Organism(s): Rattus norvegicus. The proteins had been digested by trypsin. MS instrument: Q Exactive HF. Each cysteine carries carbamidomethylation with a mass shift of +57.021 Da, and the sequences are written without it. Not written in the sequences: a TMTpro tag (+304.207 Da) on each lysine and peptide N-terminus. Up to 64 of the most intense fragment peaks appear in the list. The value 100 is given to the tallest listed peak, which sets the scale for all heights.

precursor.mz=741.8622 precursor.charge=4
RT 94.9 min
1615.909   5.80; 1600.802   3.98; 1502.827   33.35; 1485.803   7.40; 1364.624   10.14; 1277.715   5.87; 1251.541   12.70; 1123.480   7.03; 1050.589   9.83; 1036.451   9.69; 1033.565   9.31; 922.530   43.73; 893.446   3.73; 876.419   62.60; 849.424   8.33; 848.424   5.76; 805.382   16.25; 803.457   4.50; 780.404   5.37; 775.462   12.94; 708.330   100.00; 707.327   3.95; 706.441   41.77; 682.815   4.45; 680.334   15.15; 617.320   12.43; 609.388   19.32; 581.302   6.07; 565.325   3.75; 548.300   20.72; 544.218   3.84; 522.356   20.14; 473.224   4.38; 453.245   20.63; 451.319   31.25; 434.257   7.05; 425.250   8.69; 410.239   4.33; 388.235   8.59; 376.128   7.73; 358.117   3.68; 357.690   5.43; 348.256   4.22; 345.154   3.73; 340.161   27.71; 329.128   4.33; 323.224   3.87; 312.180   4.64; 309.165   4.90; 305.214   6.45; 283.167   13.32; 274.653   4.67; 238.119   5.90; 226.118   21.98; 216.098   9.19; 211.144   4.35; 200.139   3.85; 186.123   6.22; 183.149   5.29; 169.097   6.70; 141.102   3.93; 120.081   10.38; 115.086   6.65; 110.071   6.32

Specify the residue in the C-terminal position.
K, lysine.

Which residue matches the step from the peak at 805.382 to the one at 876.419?
gap=71.037; residue=alanine (A); residue mass=71.037

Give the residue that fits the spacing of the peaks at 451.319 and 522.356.
The difference is 71.037, which corresponds to alanine (A), residue mass 71.037.

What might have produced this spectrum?
ENCPACSQLPQNIQFS(+79.97)PSAK (prob. 0.99)

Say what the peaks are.
708.33 [b3], 876.42 [b5], 922.53 [y6-H3PO4], 706.44 [y4], 1502.83 [y11-H3PO4], 451.32 [y1], 340.16 [internal PQN], 226.12 [internal PQ], 548.30 [b2], 453.25 [internal LPQN], 522.36 [y2], 609.39 [y3], 805.38 [b4], 680.33 [a3], 775.46 [y5-H3PO4], 1251.54 [b8], 120.08 [immonium F], 1364.62 [b9], 1050.59 [y7-H3PO4], 1036.45 [b6], 216.10 [internal SQ], 388.24 [y5-H3PO4++], 376.13 [internal CSQ], 434.26 [b1], 1123.48 [b7], 169.10 [internal PA], 305.21 [whole tag], 581.30 [internal PQNIQ], 1277.72 [y9-H3PO4], 1615.91 [y12-H3PO4], 848.42 [a5], 183.15 [internal LP-CO], 211.14 [internal LP], 329.13 [internal CPA], 1600.80 [y11], 141.10 [internal PA-CO], 544.22 [internal PACSQ], 358.12 [internal CSQ-H2O]

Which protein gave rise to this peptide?
NEDD8-activating enzyme E1 catalytic subunit (Uba3, Q99MI7), residues 362 to 381.

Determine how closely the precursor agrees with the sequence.
Error +1.0 ppm vs. calculated m/z 741.8615.